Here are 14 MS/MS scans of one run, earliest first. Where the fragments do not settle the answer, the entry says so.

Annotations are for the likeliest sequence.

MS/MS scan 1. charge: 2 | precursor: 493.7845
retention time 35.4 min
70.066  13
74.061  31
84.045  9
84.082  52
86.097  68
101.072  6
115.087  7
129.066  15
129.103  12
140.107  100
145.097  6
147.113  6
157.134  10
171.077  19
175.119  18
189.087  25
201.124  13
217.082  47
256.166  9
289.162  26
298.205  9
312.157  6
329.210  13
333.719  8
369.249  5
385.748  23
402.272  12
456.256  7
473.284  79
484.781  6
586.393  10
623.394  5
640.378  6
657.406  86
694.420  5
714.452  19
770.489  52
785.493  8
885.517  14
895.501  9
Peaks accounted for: {"y1 +R": 175.119, "y2 +N": 289.162, "y3 +K(prop)": 473.284, "y4 +K(prop)": 657.406, "y4^2+": 329.210, "y5 +L": 770.489, "y5^2+": 385.748, "y6 +D": 885.517, "b2 +TD": 217.082, "y3-17": 456.256, "y4-17": 640.378, "b3-18": 312.157, "a1": 74.061, "a2": 189.087, "parent-18^2+": 484.781, "internal K(prop)K(prop)": 369.249, "L/I immonium": 86.097}
Putative peptide: TDLK(prop)K(prop)NR
How sure: 0.90
Other possibilities: none
Theoretical neutral mass: 985.5556 Da | Neutral mass: 985.554 Da | Order taken from the database: none

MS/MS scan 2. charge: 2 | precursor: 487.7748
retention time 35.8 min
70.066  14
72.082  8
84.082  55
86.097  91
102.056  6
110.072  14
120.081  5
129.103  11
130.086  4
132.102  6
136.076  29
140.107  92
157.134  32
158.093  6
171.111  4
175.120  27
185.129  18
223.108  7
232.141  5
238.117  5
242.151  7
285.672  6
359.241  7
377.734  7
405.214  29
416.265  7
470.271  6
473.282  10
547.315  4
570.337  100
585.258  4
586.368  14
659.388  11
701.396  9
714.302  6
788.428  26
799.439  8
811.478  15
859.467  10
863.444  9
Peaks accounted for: {"y1 +R": 175.120, "y2 +K(prop)": 359.241, "y3 +N": 473.282, "y4 +P": 570.337, "y4^2+": 285.672, "y5^2+ +K(prop)": 377.734, "y6 +G": 811.478, "b3 +YGK(prop)": 405.214, "y1-17": 158.093, "P immonium": 70.066, "Y immonium": 136.076}
Putative peptide: YGK(prop)PNK(prop)R
How sure: 0.90
Other possibilities: none
Theoretical neutral mass: 973.5345 Da | Neutral mass: 973.535 Da | Order taken from the database: none

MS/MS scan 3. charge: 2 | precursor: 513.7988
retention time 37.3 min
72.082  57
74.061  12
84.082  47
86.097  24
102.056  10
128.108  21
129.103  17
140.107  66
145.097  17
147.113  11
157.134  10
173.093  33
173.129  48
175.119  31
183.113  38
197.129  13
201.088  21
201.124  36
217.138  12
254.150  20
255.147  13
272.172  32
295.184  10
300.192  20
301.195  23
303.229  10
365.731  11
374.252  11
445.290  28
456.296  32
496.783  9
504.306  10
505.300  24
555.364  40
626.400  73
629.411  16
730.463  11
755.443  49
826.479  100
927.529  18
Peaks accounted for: {"y1 +R": 175.119, "y2 +P": 272.172, "y3 +K(prop)": 456.296, "y4 +V": 555.364, "y5 +A": 626.400, "y7 +AE": 826.479, "y8 +T": 927.529, "b2 +VT": 201.124, "y2-17": 255.147, "b2-18": 183.113, "b3-18": 254.150, "a2": 173.129, "internal TA-28": 145.097, "internal TA": 173.093, "internal AE": 201.088, "V immonium": 72.082, "T immonium": 74.061, "E immonium": 102.056}
Putative peptide: VTAEAVK(prop)PR
How sure: 0.90
Other possibilities: none
Theoretical neutral mass: 1025.5869 Da | Neutral mass: 1025.583 Da | Order taken from the database: A3-E4

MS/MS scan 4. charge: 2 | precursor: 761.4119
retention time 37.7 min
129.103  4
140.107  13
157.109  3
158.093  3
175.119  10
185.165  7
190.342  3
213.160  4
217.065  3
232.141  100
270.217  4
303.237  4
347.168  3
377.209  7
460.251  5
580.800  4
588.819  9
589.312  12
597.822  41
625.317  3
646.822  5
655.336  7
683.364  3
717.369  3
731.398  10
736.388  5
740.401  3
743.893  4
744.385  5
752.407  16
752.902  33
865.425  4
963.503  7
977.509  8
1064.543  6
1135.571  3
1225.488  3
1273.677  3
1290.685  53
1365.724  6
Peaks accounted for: {"y1 +R": 175.119, "y2 +G": 232.141, "y3 +D": 347.168, "y4 +L": 460.251, "y6^2+ +HR": 377.209, "y9^2+ +QK(prop)E": 597.822, "y10^2+ +D": 655.336, "b2 +VL": 213.160, "b10": 1290.685, "y1-18": 157.109, "y1-17": 158.093, "y6-17": 736.388, "y7-17": 865.425, "y9-18^2+": 588.819, "y9-17^2+": 589.312, "y10-17^2+": 646.822, "a2": 185.165, "parent-18^2+": 752.407, "parent-17^2+": 752.902}
Putative peptide: VLDQK(prop)EHRLDGR
How sure: 0.90
Other possibilities: none
Theoretical neutral mass: 1520.8059 Da | Neutral mass: 1520.809 Da | Order taken from the database: V1-L2, Q4-E6, H7-R8

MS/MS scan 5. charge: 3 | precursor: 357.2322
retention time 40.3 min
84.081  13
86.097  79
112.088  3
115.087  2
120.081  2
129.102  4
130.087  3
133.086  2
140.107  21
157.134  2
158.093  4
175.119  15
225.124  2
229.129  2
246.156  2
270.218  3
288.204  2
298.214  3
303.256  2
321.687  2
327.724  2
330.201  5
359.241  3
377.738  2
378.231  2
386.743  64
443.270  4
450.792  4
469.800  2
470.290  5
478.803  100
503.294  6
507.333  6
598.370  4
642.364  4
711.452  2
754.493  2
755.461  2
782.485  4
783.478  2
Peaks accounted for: {"y1 +R": 175.119, "y2 +A": 246.156, "y3 +L": 359.241, "y5 +GS": 503.294, "y6^2+ +R": 330.201, "y7^2+ +I": 386.743, "y8^2+ +K(prop)": 478.803, "b2 +LK(prop)": 298.214, "b6": 711.452, "y1-17": 158.093, "y2-17": 229.129, "y6-17": 642.364, "y6-17^2+": 321.687, "y7-18^2+": 377.738, "y7-17^2+": 378.231, "y8-18^2+": 469.800, "y8-17^2+": 470.290, "a2": 270.218, "L/I immonium": 86.097, "R-17 immonium": 112.088}
Putative peptide: LK(prop)IRGSLAR
How sure: 0.90
Other possibilities: none
Theoretical neutral mass: 1068.6768 Da | Neutral mass: 1068.675 Da | Order taken from the database: G5-S6

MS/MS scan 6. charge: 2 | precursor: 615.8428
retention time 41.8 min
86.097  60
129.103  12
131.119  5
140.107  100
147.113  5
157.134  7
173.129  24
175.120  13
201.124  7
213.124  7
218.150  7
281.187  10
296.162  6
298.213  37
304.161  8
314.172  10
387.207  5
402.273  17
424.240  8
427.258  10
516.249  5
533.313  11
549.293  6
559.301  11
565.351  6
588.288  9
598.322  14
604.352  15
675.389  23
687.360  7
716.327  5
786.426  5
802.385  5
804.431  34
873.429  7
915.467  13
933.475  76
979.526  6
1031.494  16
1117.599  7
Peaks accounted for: {"y1 +K": 147.113, "y2 +A": 218.150, "y3 +K(prop)": 402.273, "y4 +M": 533.313, "y5 +A": 604.352, "y6 +A": 675.389, "y7 +E": 804.431, "y8 +E": 933.475, "y9 +K(prop)": 1117.599, "y9^2+": 559.301, "b2 +LK(prop)": 298.213, "b3 +E": 427.258, "b5^2+ +EA": 314.172, "y1-18": 129.103, "y2-17": 201.124, "y7-18": 786.426, "y8-18": 915.467, "b2-17": 281.187, "internal AMK(prop)": 387.207, "L/I immonium": 86.097}
Putative peptide: LK(prop)EEAAMK(prop)AK
How sure: 0.90
Other possibilities: none
Theoretical neutral mass: 1229.6690 Da | Neutral mass: 1229.671 Da | Order taken from the database: none

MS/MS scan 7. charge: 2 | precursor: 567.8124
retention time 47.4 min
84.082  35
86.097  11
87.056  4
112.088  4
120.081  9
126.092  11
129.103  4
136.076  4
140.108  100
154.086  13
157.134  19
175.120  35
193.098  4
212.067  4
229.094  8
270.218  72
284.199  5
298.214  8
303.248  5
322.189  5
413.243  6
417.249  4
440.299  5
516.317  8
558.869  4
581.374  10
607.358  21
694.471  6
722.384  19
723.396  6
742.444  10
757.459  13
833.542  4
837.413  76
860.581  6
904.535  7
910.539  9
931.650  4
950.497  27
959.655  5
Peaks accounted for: {"y1 +R": 175.120, "y2 +F": 322.189, "y4 +TK(prop)": 607.358, "y5 +D": 722.384, "y6 +D": 837.413, "y7 +L": 950.497, "b2 +K(prop)L": 298.214, "b3 +D": 413.243, "a1": 157.134, "a2": 270.218, "L/I immonium": 86.097, "R-17 immonium": 112.088, "F immonium": 120.081}
Putative peptide: K(prop)LDDTK(prop)FR
How sure: 0.85
Other possibilities: another sequence or form (0.15)
Theoretical neutral mass: 1133.6081 Da | Neutral mass: 1133.610 Da | Order taken from the database: T5-K6

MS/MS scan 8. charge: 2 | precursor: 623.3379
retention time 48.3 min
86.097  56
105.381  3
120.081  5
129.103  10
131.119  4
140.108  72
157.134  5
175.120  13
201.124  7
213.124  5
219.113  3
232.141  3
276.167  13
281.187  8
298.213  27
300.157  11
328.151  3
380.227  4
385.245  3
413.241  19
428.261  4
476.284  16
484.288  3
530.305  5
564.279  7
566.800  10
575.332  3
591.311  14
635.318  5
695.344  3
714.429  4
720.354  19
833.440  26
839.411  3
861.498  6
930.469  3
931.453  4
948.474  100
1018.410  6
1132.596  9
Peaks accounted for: {"y1 +R": 175.120, "y4 +STL": 476.284, "y5 +D": 591.311, "y6 +E": 720.354, "y7 +L": 833.440, "y8 +D": 948.474, "y9 +K(prop)": 1132.596, "y9^2+": 566.800, "b2 +LK(prop)": 298.213, "b3 +D": 413.241, "b2-17": 281.187, "b7-18": 839.411, "a3": 385.245, "internal K(prop)D": 300.157, "L/I immonium": 86.097}
Putative peptide: LK(prop)DLEDSTLR
How sure: 0.90
Other possibilities: none
Theoretical neutral mass: 1244.6612 Da | Neutral mass: 1244.661 Da | Order taken from the database: S7-L9

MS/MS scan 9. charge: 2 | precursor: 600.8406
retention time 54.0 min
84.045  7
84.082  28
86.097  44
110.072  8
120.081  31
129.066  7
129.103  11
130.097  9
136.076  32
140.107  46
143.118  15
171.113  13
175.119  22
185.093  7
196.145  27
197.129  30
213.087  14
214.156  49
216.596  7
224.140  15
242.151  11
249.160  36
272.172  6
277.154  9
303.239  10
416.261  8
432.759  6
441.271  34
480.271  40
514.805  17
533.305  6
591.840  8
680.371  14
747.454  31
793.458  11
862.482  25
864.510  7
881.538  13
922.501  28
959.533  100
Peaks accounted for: {"y1 +R": 175.119, "y3 +QI": 416.261, "y5 +FK(prop)": 747.454, "y6 +D": 862.482, "y7 +P": 959.533, "y7^2+": 480.271, "b2 +QL": 242.151, "b2-18": 224.140, "a2": 214.156, "parent-18^2+": 591.840, "internal PD-28": 185.093, "internal PD": 213.087, "Q-17 immonium": 84.045, "L/I immonium": 86.097, "F immonium": 120.081}
Putative peptide: QLPDFK(prop)QIR
How sure: 0.90
Other possibilities: none
Theoretical neutral mass: 1199.6663 Da | Neutral mass: 1199.667 Da | Order taken from the database: Q1-L2, F5-K6, Q7-I8

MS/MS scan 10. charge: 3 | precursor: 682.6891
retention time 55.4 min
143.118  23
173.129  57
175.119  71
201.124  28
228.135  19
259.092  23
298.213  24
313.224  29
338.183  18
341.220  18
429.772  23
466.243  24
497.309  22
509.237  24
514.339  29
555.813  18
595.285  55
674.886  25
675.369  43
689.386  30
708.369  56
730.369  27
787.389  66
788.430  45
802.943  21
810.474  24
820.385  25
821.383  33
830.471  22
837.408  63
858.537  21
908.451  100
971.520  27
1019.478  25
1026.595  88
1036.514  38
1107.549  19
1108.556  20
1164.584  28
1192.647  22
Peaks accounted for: {"y1 +R": 175.119, "y2 +Y": 338.183, "y3 +Q": 466.243, "y4 +E": 595.285, "y5 +I": 708.369, "y6 +E": 837.408, "y7 +A": 908.451, "y8 +Q": 1036.514, "y9 +A": 1107.549, "b2 +LK(prop)": 298.213, "b4 +QA": 497.309, "b5^2+ +K(prop)": 341.220, "b6 +E": 810.474, "y6-17": 820.385, "y8-17": 1019.478, "internal EE": 259.092, "y9 M+1": 1108.556}
Putative peptide: LK(prop)QAK(prop)EEAQAEIEQYR
How sure: 0.90
Other possibilities: none
Theoretical neutral mass: 2045.0429 Da | Neutral mass: 2045.045 Da | Order taken from the database: L1-K2, Q3-A4

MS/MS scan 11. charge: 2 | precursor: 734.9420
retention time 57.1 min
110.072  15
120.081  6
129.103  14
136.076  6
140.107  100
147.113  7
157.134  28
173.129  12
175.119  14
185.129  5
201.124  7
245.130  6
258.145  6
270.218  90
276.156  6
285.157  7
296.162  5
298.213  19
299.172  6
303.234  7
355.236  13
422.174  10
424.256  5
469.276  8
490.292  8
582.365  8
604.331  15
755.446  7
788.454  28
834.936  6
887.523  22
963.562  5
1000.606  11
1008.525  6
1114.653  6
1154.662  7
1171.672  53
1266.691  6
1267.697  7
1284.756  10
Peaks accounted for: {"y1 +K": 147.113, "y2 +E": 276.156, "y4 +TL": 490.292, "y5 +N": 604.331, "y6 +K(prop)": 788.454, "y7 +V": 887.523, "y8 +L": 1000.606, "y9 +N": 1114.653, "y10 +G": 1171.672, "y11 +L": 1284.756, "b2 +K(prop)L": 298.213, "b3 +G": 355.236, "b4 +N": 469.276, "b5 +L": 582.365, "y1-18": 129.103, "y2-18": 258.145, "a1": 157.134, "a2": 270.218, "internal LGN": 285.157, "internal K(prop)N": 299.172}
Putative peptide: K(prop)LGNLVK(prop)NTLEK
How sure: 0.90
Other possibilities: none
Theoretical neutral mass: 1467.8661 Da | Neutral mass: 1467.869 Da | Order taken from the database: T9-L10

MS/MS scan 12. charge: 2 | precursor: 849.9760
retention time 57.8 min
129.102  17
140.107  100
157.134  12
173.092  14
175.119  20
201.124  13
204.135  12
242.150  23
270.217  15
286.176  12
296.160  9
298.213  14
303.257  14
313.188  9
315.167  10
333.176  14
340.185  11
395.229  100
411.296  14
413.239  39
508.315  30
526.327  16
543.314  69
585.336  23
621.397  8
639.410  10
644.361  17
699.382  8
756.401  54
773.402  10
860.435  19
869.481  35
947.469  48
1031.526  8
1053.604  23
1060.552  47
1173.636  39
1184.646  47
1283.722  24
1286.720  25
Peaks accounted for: {"y2 +GK": 204.135, "y3 +E": 333.176, "y5 +PI": 543.314, "y6 +T": 644.361, "y7 +E": 773.402, "y8 +S": 860.435, "y9 +S": 947.469, "y10 +L": 1060.552, "y11 +L": 1173.636, "y12 +L": 1286.720, "b3 +EVK(prop)": 413.239, "b4 +L": 526.327, "b5 +L": 639.410, "y1-18": 129.102, "y3-18": 315.167, "b3-18": 395.229, "b4-18": 508.315, "b5-18": 621.397, "a2": 201.124, "internal K(prop)L-28": 270.217, "internal K(prop)L": 298.213, "internal PIE": 340.185, "internal K(prop)LL": 411.296}
Putative peptide: EVK(prop)LLLSSETPIEGK
How sure: 0.90
Other possibilities: none
Theoretical neutral mass: 1697.9451 Da | Neutral mass: 1697.937 Da | Order taken from the database: E1-K3, P11-I12, G14-K15

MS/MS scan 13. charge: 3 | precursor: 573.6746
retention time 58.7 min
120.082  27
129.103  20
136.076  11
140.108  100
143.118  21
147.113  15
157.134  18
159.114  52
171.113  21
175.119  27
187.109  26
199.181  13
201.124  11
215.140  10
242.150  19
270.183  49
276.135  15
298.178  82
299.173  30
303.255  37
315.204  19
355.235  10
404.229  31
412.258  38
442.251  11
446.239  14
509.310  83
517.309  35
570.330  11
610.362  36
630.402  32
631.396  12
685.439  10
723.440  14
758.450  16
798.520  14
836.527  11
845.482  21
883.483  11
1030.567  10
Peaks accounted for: {"y1 +K": 147.113, "y3 +PA": 315.204, "y4 +P": 412.258, "y5 +P": 509.310, "y6 +T": 610.362, "y7 +I": 723.440, "y8 +I": 836.527, "b5": 570.330, "b8 +LEA": 883.483, "b8^2+": 442.251, "y1-18": 129.103, "y2-17": 201.124, "y3-17": 298.178, "internal GK(prop)L": 355.235}
Putative peptide: GSK(prop)GK(prop)LEAIITPPPAK
How sure: 0.85
Other possibilities: another sequence or form (0.15)
Theoretical neutral mass: 1717.9978 Da | Neutral mass: 1718.002 Da | Order taken from the database: G1-K5, L6-A8, P14-A15

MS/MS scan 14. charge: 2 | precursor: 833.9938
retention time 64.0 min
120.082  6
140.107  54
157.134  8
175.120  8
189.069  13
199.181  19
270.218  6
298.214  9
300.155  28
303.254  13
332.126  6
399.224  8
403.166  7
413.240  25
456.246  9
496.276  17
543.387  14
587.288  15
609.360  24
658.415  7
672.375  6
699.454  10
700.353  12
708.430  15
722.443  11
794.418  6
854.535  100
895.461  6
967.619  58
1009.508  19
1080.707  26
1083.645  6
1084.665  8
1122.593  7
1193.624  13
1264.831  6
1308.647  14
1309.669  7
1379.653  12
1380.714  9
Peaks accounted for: {"y4": 543.387, "y5 +D": 658.415, "y7 +PV": 854.535, "y8 +I": 967.619, "y9 +I": 1080.707, "y10 +K(prop)": 1264.831, "b2 +MG": 189.069, "b4 +VD": 403.166, "b5 +K(prop)": 587.288, "internal K(prop)I-28": 270.218, "internal K(prop)I": 298.214, "internal DK(prop)": 300.155, "internal VDK(prop)": 399.224, "internal DK(prop)I": 413.240, "internal GVDK(prop)": 456.246, "internal PVDK(prop)": 496.276, "internal PVDK(prop)L": 609.360, "internal PVDK(prop)LV": 708.430}
Putative peptide: MGVDK(prop)IIPVDK(prop)LVK
How sure: 0.60
Other possibilities: MGVDK(prop)IIPVDKLVK(prop) (0.30)
Neutral mass: 1665.973 Da

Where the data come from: Source organism: Homo sapiens. The study asks how pediatric glioma histone H3.3 mutations (K27M, G34R, G34V) affect histone modifications alongside aberrant DNA repair. U2OS cells expressing SNAP-tagged wild-type or mutant H3.3 were extracted, and histone bands were profiled for post-translational modifications by label-free LC-MS/MS, with solvent blanks included. Sample details: strain: U2OS; material: cells (histone gel bands from total extract). Digested with trypsin. How were the spectra acquired? On Q Exactive HF, using HCD.